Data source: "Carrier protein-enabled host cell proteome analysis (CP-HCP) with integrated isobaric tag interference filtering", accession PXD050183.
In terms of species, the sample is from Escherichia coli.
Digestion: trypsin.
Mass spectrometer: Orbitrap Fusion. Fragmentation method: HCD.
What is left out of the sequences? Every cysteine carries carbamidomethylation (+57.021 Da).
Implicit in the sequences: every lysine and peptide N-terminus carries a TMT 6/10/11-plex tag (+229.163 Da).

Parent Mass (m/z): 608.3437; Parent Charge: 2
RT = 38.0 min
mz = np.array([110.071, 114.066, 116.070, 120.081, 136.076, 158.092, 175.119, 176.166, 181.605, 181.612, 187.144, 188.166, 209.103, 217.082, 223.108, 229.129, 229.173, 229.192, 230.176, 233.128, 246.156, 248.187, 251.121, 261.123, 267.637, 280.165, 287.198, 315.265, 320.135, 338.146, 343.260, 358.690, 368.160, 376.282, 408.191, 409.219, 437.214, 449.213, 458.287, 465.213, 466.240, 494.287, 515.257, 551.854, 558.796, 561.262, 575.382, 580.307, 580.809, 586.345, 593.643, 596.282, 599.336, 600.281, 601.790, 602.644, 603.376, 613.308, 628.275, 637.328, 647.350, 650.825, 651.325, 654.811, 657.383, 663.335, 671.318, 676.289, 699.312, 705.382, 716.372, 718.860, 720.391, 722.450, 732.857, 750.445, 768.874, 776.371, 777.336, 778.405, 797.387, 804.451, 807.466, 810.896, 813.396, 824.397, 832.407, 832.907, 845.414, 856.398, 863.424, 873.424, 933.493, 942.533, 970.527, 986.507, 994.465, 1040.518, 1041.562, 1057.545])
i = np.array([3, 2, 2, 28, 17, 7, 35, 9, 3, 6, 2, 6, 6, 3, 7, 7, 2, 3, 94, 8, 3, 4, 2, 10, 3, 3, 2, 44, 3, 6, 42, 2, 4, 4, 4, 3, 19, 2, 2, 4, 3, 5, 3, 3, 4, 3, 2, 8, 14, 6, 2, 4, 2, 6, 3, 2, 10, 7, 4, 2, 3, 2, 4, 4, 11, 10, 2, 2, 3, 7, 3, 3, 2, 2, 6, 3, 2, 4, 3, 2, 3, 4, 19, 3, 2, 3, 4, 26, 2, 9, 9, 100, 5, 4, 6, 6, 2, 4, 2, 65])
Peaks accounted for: 175.119 y1, 246.156 y2, 409.219 y3, 466.240 y4, 613.308 y5, 776.371 y6, 873.424 y7, 437.214 y7++, 603.376 b3, 750.445 b4, 807.466 b5, 970.527 b6, 1041.562 b7, 158.092 y1-NH3, 229.129 y2-NH3, 449.213 y4-NH3, 596.282 y5-NH3, 856.398 y7-NH3, 942.533 a6, 599.336 prec-H2O++, 233.128 internal PY-CO, 261.123 internal PY, 368.160 internal YFG, 408.191 internal PYF, 465.213 internal PYFG, 628.275 internal PYFGY, 699.312 internal PYFGYA, 120.081 F immonium, 136.076 Y immonium
Top candidate: IPYFGYAR (firm, 99%)
PTMs: only the fixed ones; Mass error: +6.4 ppm; Share of listed intensity explained: 38%; Residues the ladder does not order: none